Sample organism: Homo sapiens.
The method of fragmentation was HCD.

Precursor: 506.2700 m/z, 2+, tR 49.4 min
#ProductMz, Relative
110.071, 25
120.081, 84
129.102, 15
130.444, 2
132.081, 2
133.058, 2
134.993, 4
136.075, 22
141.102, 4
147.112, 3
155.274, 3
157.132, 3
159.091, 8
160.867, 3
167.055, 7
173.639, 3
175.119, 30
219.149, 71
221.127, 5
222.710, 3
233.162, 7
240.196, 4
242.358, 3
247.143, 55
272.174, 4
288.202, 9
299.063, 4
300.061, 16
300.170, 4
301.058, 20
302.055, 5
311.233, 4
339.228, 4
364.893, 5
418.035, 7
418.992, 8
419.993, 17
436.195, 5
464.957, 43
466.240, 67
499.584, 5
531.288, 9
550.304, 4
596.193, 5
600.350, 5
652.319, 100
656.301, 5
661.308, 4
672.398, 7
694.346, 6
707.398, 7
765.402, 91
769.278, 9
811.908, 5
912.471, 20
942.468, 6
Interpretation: VFLWGSFR
Conf.: likely
Measured neutral mass: 1010.525 Da
Fragment annotation:
120.08 imm(F)
159.09 imm(W)
175.12 y1
219.15 a2
247.14 b2
272.17 int LW-CO
300.17 int LW
466.24 y4
652.32 y5
765.40 y6
912.47 y7